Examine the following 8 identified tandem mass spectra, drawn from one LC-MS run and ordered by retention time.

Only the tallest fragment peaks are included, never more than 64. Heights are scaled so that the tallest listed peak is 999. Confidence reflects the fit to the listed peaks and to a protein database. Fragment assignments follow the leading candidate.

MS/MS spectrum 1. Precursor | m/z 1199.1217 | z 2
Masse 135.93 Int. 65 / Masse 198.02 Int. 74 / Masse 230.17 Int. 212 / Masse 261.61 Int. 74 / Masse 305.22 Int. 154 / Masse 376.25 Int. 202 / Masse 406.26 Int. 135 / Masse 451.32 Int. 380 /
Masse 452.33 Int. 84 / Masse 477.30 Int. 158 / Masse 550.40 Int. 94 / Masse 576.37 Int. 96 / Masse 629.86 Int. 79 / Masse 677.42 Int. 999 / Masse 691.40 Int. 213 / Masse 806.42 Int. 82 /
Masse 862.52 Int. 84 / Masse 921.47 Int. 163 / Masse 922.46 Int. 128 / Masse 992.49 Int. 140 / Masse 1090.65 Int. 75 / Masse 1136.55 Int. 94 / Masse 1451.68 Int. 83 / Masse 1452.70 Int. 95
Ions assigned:
451.32 y1+
677.42 y3+
376.25 b1+
477.30 b2+
576.37 b3+
691.40 b4+
806.42 b5+
921.47 b6+
992.49 b7+
1136.55 b9+
1451.68 b11+
305.22 tag ion
Possible peptides:
* [TMTpro]-ATVDDDASGWELGVPEK[TMTpro]: 0.90

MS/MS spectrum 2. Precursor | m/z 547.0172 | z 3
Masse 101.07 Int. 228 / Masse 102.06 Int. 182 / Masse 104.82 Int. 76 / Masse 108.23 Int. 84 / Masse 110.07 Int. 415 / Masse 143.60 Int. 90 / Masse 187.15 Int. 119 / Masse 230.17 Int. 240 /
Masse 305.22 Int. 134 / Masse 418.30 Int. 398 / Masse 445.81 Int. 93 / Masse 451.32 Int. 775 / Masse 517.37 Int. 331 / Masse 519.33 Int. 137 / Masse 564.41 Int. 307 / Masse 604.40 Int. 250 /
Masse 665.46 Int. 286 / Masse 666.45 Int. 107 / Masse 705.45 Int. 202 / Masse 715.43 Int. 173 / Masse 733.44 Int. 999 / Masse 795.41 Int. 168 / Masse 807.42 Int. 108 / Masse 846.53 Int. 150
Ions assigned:
451.32 y1+
564.41 y2+
665.46 y3+
418.30 b1+
517.37 b2+
604.40 b3+
733.44 b4+
846.53 b5+
715.43 b4-H2O+
705.45 a4+
101.07 Q immonium
102.06 E immonium
305.22 tag ion
Possible peptides:
* [TMTpro]-LVSEIQTLK[TMTpro]: 0.99

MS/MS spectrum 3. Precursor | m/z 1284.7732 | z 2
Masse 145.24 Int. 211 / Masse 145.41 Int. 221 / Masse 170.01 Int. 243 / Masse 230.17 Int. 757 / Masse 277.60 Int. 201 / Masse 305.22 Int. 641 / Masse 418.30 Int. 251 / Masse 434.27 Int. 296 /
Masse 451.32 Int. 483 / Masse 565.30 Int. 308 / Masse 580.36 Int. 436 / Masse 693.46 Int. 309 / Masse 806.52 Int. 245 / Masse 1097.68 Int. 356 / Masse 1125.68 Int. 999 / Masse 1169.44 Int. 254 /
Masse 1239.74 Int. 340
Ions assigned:
451.32 y1+
580.36 y2+
806.52 y4+
565.30 b2+
1125.68 b4+
305.22 tag ion
Possible peptides:
* [TMTpro]-EMQK[TMTpro]LPEAVQLIEK[TMTpro]: 0.90

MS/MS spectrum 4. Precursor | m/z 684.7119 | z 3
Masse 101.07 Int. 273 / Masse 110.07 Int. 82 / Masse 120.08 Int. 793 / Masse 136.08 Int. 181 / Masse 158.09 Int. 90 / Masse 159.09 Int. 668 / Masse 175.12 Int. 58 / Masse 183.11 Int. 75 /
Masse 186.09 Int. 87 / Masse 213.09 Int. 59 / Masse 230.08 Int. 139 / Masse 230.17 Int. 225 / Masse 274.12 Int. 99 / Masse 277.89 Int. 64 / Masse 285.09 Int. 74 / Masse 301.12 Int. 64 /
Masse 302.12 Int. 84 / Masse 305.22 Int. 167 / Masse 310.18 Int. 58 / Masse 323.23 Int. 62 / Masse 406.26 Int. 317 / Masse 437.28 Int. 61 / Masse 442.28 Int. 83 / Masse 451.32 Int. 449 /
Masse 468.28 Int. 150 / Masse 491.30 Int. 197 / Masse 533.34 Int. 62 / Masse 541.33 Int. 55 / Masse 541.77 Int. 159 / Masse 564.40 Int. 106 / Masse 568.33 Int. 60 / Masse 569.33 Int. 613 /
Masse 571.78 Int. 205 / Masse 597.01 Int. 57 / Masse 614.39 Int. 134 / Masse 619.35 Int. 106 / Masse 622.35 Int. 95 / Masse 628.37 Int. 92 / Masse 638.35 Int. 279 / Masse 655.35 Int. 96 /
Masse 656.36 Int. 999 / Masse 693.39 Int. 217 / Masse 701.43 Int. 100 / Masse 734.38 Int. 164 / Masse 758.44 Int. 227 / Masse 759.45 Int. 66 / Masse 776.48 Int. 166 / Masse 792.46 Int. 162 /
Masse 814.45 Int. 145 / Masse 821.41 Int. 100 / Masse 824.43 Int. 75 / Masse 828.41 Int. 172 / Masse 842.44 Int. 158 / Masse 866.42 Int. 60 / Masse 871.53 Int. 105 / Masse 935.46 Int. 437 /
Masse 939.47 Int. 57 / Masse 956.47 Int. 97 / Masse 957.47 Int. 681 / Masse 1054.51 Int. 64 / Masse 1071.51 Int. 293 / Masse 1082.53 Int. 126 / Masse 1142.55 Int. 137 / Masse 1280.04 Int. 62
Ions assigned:
451.32 y1+
614.39 y2+
758.44 y4+
871.53 y5+
491.30 b1+
619.35 b2+
734.38 b3+
821.41 b4+
935.46 b5+
1082.53 b6+
101.07 Q immonium
120.08 F immonium
136.08 Y immonium
159.09 W immonium
305.22 tag ion
Possible peptides:
* [TMTpro]-WQDSNFVLGSYK[TMTpro]: 0.99

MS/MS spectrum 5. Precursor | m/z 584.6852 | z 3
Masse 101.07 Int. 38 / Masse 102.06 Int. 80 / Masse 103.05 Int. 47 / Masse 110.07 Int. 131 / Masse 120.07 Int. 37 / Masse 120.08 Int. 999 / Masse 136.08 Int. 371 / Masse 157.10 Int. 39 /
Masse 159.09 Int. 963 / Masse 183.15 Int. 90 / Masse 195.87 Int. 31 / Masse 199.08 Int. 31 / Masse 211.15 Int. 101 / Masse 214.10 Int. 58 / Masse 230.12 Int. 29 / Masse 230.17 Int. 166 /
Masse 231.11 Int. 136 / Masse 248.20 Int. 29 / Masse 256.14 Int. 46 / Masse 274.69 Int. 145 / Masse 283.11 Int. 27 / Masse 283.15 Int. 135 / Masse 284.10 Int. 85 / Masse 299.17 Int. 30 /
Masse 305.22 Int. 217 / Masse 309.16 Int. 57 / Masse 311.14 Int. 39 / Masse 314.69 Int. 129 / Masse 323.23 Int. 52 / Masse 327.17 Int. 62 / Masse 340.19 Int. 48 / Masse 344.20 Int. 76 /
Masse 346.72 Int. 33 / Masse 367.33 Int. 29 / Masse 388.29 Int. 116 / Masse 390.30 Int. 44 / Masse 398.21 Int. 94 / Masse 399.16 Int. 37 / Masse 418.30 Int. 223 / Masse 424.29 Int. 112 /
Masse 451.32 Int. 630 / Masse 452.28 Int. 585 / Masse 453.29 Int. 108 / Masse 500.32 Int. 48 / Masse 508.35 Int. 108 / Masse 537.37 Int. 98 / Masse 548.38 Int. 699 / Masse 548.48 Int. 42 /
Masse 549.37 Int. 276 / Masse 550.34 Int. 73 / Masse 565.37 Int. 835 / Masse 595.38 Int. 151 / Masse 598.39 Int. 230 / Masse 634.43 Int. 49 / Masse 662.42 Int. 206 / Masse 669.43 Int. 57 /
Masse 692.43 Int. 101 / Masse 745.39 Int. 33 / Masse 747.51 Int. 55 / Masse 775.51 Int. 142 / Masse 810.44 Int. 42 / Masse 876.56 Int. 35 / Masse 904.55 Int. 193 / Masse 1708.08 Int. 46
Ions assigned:
451.32 y1+
548.38 y2+
274.69 y2++
452.28 b1+
565.37 b2+
662.42 b3+
775.51 b4+
904.55 b5+
424.29 a1+
537.37 a2+
634.43 a3+
747.51 a4+
876.56 a5+
183.15 int IP-CO
211.15 int IP
340.19 int PLE
102.06 E immonium
120.08 F immonium
159.09 W immonium
305.22 tag ion
Possible peptides:
* [TMTpro]-FIPLEWNPK[TMTpro]: 0.99

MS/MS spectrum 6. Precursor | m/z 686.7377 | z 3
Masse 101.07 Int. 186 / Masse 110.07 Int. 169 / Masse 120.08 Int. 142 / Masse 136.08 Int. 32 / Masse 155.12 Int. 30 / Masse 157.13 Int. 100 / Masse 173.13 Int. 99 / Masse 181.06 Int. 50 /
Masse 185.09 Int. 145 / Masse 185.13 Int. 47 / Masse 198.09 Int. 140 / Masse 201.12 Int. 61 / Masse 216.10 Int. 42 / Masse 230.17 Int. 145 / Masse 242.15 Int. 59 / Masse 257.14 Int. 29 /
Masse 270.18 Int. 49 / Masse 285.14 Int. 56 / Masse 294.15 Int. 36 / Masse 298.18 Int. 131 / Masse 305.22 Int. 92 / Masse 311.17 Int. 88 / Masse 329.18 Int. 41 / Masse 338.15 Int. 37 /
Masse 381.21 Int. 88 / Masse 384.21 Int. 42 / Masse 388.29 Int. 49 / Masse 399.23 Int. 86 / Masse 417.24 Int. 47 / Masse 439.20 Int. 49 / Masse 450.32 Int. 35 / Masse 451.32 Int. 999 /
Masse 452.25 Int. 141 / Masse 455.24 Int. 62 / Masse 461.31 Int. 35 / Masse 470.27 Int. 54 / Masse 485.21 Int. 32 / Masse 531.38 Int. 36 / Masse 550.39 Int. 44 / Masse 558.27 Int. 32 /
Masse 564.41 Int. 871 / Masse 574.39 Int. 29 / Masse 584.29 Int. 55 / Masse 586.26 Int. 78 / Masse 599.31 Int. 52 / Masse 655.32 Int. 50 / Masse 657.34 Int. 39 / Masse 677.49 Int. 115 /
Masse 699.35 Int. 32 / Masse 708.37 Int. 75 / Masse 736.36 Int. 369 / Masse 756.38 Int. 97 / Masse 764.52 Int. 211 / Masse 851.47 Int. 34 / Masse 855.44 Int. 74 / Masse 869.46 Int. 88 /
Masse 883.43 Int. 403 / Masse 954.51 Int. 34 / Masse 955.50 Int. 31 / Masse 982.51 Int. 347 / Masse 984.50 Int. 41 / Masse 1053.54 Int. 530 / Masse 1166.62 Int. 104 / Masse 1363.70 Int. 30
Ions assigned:
451.32 y1+
564.41 y2+
677.49 y3+
764.52 y4+
185.09 b2+
298.18 b3+
399.23 b4+
470.27 b5+
599.31 b6+
736.36 b7+
883.43 b8+
982.51 b9+
1053.54 b10+
1166.62 b11+
381.21 b4-H2O+
452.25 b5-H2O+
1363.70 b13-H2O+
270.18 a3+
708.37 a7+
855.44 a8+
954.51 a9+
157.13 int AL-CO
173.13 int SL-CO
185.13 int AL
198.09 int QS-H2O
201.12 int SL
216.10 int QS
242.15 int LQ
257.14 int HF-CO
285.14 int HF
311.17 int LQS-H2O
329.18 int LQS
338.15 int AEH
384.21 int HFV
439.20 int TAEH
455.24 int HFVA
485.21 int AEHF
101.07 Q immonium
110.07 H immonium
120.08 F immonium
305.22 tag ion
Possible peptides:
* [Acetyl]-AALTAEHFVALQSLLK[TMTpro]: 0.99

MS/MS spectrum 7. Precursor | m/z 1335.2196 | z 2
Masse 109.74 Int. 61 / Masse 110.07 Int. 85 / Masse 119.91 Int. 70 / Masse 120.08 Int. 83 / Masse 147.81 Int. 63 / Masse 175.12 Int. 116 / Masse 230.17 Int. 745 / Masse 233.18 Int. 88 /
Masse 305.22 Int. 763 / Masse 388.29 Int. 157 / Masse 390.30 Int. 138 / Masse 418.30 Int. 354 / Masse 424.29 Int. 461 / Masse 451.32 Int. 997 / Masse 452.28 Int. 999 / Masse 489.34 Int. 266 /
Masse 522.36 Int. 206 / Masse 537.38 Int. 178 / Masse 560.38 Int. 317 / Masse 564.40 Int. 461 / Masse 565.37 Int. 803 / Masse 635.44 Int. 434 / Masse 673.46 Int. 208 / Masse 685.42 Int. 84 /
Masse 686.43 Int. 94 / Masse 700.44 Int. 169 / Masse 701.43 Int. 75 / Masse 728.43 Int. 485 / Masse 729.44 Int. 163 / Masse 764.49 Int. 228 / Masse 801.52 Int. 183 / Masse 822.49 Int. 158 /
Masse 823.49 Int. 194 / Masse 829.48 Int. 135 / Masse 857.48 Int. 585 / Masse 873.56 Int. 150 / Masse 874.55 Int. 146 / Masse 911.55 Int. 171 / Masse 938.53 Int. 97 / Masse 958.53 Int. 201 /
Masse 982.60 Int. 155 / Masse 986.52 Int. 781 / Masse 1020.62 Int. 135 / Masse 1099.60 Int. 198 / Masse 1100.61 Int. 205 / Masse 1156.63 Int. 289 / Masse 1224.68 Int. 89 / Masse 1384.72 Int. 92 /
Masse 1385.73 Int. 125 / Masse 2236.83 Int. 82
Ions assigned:
451.32 y1+
564.40 y2+
635.44 y3+
764.49 y4+
911.55 y5+
982.60 y6+
452.28 b1+
565.37 b2+
728.43 b3+
857.48 b4+
986.52 b5+
1099.60 b6+
1156.63 b7+
1384.72 b9+
424.29 a1+
537.38 a2+
700.44 a3+
829.48 a4+
958.53 a5+
120.08 F immonium
305.22 tag ion
1100.61 b6+ M+1
1385.73 b9+ M+1
Possible peptides:
* [TMTpro]-FLYEELGLDSTDAFEALK[TMTpro]: 0.99

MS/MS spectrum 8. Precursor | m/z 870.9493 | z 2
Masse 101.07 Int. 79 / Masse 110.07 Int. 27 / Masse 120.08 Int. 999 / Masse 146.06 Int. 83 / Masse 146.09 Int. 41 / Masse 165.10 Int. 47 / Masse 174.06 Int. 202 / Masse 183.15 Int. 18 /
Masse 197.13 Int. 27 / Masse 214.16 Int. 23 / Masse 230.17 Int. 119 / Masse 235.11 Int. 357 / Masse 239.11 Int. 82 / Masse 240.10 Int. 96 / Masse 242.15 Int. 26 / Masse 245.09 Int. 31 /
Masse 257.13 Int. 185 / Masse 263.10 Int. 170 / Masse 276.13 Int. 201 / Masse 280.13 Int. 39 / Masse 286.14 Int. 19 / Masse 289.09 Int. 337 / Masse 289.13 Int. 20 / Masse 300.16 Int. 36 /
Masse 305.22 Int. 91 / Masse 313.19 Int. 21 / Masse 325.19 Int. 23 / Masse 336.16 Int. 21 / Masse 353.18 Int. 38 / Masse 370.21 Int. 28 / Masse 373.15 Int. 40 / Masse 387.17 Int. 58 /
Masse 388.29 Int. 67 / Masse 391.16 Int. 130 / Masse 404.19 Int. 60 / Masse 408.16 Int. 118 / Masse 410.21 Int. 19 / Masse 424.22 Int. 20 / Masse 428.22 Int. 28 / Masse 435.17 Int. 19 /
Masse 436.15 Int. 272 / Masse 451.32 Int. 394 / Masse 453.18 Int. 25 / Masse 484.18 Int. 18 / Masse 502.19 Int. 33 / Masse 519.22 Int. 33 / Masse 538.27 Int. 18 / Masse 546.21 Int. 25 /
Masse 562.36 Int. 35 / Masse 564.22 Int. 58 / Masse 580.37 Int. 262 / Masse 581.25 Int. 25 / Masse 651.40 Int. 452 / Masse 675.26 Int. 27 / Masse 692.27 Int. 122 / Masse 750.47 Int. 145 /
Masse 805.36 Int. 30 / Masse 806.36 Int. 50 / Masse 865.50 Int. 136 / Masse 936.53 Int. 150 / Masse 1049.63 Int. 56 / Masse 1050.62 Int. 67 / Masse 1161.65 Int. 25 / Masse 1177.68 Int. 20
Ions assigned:
451.32 y1+
580.37 y2+
651.40 y3+
750.47 y4+
865.50 y5+
936.53 y6+
1049.63 y7+
1177.68 y8+
174.06 b1+
289.09 b2+
436.15 b3+
564.22 b4+
692.27 b5+
805.36 b6+
562.36 y2-H2O+
546.21 b4-H2O+
146.06 a1+
408.16 a3+
214.16 int QL-CO
235.11 int DF-CO
242.15 int QL
257.13 int QQ
263.10 int DF
276.13 int FQ
300.16 int LAD
313.19 int QLA
370.21 int QQL
391.16 int DFQ
404.19 int FQQ
428.22 int QLAD
519.22 int DFQQ
101.07 Q immonium
120.08 F immonium
305.22 tag ion
1050.62 y7+ M+1
Possible peptides:
* [Acetyl]-MDFQQLADVAEK[TMTpro]: 0.99

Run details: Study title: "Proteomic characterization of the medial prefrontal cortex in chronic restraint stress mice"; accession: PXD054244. The sample material stems from Mus musculus. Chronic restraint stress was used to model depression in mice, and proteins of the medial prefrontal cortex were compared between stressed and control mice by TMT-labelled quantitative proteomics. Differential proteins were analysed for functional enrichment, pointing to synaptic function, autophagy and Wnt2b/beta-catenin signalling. The proteins had been digested by trypsin. Instrument used: Orbitrap Fusion Lumos.